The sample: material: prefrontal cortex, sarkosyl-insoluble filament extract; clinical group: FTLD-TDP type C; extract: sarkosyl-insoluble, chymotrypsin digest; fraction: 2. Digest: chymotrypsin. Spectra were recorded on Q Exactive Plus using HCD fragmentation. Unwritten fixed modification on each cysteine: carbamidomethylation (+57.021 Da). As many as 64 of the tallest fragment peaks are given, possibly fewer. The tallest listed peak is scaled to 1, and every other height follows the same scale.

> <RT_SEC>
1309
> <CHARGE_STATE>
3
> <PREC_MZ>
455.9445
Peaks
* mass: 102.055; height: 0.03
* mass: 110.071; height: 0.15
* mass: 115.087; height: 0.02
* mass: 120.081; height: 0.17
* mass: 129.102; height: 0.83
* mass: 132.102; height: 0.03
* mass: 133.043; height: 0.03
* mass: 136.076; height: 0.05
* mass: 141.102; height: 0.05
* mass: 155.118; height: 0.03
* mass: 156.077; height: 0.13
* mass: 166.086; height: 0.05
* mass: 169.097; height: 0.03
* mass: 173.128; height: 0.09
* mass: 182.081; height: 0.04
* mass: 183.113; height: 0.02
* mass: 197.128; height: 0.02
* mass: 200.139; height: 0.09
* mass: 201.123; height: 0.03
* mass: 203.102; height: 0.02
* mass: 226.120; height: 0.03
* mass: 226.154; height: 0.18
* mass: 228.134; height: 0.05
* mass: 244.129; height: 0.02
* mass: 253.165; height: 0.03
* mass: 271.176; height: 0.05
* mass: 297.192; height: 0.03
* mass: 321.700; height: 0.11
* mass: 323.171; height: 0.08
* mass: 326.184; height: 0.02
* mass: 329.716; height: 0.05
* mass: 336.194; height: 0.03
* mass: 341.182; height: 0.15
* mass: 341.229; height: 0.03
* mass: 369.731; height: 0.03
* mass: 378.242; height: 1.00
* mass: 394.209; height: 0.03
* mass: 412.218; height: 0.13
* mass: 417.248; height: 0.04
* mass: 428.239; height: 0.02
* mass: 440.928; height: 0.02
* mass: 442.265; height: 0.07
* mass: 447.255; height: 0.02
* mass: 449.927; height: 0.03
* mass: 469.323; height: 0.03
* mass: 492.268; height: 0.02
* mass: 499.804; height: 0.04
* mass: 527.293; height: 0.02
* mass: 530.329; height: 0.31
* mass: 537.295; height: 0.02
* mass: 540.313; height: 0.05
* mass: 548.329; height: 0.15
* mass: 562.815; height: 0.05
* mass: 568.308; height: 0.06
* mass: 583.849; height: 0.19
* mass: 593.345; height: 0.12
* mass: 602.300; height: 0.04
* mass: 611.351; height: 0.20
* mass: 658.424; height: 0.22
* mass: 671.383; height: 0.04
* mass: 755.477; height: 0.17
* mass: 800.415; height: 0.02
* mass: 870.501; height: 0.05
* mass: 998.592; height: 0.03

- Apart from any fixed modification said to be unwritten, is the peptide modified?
  Nope.

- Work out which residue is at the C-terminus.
  Leucine or isoleucine, written L/I.

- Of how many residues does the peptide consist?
  The peptide is 12 residues long.

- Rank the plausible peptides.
  AKAPKDPKLREL
Estimated confidence: firm
Alternatives: none

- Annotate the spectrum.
  102.055 [immonium E], 132.102 [y1], 141.102 [internal-AP-CO], 169.097 [internal-AP], 183.113 [b2-NH3], 200.139 [b2], 226.154 [internal-PK], 244.129 [internal-KD], 253.165 [b3-H2O], 271.176 [b3], 297.192 [internal-KAP], 329.716 [y5²⁺], 341.182 [internal-PKD], 369.731 [y6-NH3²⁺], 378.242 [y6²⁺], 412.218 [internal-APKD], 417.248 [y3], 499.804 [y8²⁺], 530.329 [y4], 548.329 [y9²⁺], 583.849 [y10²⁺], 593.345 [b6-H2O], 611.351 [b6], 658.424 [y5], 755.477 [y6], 870.501 [y7], 998.592 [y8]

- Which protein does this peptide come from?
  1-phosphatidylinositol 4,5-bisphosphate phosphodiesterase beta-1 (PLCB1, Q9NQ66), residues 78 to 89.

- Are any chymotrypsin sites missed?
  1 found, after L9.